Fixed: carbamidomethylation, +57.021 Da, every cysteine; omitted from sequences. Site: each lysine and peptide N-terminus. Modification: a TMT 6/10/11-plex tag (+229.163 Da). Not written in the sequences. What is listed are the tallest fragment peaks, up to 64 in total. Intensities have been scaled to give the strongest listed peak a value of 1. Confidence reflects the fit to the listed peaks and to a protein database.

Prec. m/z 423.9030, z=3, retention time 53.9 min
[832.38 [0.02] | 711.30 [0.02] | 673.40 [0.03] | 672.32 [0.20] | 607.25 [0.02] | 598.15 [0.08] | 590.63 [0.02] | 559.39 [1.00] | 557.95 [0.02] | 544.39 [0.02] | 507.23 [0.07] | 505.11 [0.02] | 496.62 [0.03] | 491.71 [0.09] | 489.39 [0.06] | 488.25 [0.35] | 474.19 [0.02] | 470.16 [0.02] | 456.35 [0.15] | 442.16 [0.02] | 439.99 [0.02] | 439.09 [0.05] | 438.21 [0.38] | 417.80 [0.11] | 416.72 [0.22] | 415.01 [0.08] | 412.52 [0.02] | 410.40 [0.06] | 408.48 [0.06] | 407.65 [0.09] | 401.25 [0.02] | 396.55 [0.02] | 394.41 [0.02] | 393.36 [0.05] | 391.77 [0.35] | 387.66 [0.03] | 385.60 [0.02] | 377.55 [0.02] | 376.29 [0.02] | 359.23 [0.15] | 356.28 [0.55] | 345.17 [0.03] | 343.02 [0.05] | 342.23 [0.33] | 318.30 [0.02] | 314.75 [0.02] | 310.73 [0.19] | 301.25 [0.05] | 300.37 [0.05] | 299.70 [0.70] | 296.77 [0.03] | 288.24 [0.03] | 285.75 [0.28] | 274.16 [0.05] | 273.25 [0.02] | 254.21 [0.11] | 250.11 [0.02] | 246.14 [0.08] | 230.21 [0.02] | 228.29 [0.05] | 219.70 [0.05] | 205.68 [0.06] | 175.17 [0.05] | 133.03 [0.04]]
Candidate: AHCLAEALR [0.99]
Elemental formula: C51[13C]4H93N16[15N]O15S | Precursor error: +0.7 ppm | Backbone bonds with an ion: 8 of 8 | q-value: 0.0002 | Measured neutral mass: 1268.687 Da
Peaks accounted for:
175.17 → y1
288.24 → y2
359.23 → y3
488.25 → y4
559.39 → y5
672.32 → y6
832.38 → y7
416.72 → y7 2+
301.25 → b1
438.21 → b2
219.70 → b2 2+
598.15 → b3
299.70 → b3 2+
711.30 → b4
356.28 → b4 2+
391.77 → b5 2+
456.35 → b6 2+
491.71 → b7 2+
407.65 → y7-H2O 2+
439.09 → b2 isotope
489.39 → y4 isotope
673.40 → y6 isotope

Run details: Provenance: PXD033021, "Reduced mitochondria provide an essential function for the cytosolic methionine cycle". In terms of species, the sample is from Paratrimastix pyriformis. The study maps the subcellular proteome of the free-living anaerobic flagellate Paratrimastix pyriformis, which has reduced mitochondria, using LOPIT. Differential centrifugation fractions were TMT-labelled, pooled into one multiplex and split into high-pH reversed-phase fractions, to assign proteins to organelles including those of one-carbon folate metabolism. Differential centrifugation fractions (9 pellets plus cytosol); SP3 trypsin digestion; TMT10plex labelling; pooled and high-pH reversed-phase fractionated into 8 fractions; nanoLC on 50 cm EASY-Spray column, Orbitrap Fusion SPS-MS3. Sample details: material: cells; tmt channels: differential centrifugation subcellular fractions (LOPIT). The proteins had been digested by trypsin. Instrument: Orbitrap Fusion (fragmentation by CID). Expect fragment mass errors of up to 0.5 m/z.